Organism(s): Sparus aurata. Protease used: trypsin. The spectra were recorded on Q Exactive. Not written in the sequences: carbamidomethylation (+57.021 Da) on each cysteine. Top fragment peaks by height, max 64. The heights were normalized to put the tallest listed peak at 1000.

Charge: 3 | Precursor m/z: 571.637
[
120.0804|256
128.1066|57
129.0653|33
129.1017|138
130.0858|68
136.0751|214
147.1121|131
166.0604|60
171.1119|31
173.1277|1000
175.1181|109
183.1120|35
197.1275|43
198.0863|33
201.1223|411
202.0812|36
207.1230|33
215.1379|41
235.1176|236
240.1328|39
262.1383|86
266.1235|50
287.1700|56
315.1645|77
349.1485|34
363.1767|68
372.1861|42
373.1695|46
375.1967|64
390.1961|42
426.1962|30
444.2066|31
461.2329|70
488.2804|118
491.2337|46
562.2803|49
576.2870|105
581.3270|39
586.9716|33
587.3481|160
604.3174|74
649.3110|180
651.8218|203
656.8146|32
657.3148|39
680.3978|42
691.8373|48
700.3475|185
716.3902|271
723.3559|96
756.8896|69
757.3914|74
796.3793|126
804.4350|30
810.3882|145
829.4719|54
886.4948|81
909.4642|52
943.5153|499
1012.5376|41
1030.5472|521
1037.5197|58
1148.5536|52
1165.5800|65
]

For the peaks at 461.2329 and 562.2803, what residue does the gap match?
A residue mass of 101.0477, that of threonine (T), matches the observed gap of 101.0474.

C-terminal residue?
Lysine [K].

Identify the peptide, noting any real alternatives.
SIIPHQQLFSTAQDK (high, 99%)

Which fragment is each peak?
immonium F 120.0804
y1-H2O 129.1017
y1-NH3 130.0858
y1 147.1121
a2 173.1277
b2-H2O 183.1120
b2 201.1223
internal-PH-CO 207.1230
internal-PH 235.1176
y2 262.1383
internal-HQ 266.1235
internal-PHQ 363.1767
y3-H2O 372.1861
y3-NH3 373.1695
y3 390.1961
y4-NH3 444.2066
y4 461.2329
internal-PHQQ 491.2337
y5 562.2803
internal-PHQQL 604.3174
y6 649.3110
y11 2+ 651.8218
y12-NH3 2+ 691.8373
y12 2+ 700.3475
y13 2+ 756.8896
y13 2+ 13C 757.3914
y7 796.3793
b7 804.4350
y8 909.4642
y9 1037.5197
y10-NH3 1148.5536
y10 1165.5800
Further peaks fit a co-eluting peptide: ISGGLEVLAER [z=2] - y1 175.1181, b4 315.1645, y3 375.1967, y4 488.2804, y5 587.3481, y6 716.3902, y7 829.4719, y8 886.4948, y9 943.5153, y10 1030.5472